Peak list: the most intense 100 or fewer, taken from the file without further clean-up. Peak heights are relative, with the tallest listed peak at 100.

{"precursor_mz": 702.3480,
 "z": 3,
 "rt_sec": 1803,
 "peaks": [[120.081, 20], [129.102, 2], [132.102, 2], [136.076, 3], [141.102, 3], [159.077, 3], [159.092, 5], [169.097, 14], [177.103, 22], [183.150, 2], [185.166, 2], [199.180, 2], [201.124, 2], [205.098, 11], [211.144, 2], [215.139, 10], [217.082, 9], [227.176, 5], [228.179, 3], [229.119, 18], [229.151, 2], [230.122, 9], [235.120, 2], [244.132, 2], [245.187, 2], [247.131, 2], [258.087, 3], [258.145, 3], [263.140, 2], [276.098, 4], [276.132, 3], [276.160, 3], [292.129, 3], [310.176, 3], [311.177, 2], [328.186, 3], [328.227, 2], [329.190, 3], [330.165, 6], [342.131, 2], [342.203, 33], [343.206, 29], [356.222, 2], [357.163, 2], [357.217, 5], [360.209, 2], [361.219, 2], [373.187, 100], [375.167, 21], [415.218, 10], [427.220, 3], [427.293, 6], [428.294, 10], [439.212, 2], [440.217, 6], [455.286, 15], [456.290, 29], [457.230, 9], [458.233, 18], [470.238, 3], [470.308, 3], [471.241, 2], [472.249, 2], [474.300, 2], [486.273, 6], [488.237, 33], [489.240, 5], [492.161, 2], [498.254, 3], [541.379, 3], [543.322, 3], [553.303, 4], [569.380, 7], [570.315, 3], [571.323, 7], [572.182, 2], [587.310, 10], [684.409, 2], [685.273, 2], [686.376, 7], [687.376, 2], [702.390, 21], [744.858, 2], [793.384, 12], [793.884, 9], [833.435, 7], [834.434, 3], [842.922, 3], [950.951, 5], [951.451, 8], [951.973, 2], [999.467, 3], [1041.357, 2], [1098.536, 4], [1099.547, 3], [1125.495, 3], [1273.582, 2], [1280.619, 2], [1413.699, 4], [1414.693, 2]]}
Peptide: GFSEVPHAGDQFFVVPDEK
Match confidence: 0.90
Modifications: none | Molecular formula: C97H137N23O30 | Theoretical neutral mass: 2103.9902 Da | Intensity explained: 25% | Bond coverage: 12 of 18 | Termini: one end was not made by the enzyme
Ion assignments:
ion	m/z
y2	276.16
y4	488.24
y5	587.31
y6	686.38
y7	833.44
y11	1280.62
y13++	744.86
y14++	793.38
y15++	842.92
y17++	950.95
b2	205.10
b3	292.13
b11	1125.50
y1-H2O	129.10
y2-H2O	258.15
a2	177.10
internal-PDE	342.13
immonium F	120.08
y4 M+1	489.24
y6 M+1	687.38
y14++ M+1	793.88
y7 M+1	834.43
y17++ M+1	951.45

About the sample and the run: Sample details: organism: Desulfofundulus kuznetsovii; strain: TPOSR; material: cells; genotype: wild type; treatment: electron donor: lactate (control); dose: 20 mM; time: mid-exponential phase; setting: 55 °C. The enzyme used for digestion was trypsin. Precursors were fragmented using HCD; instrument: Orbitrap Exploris 480.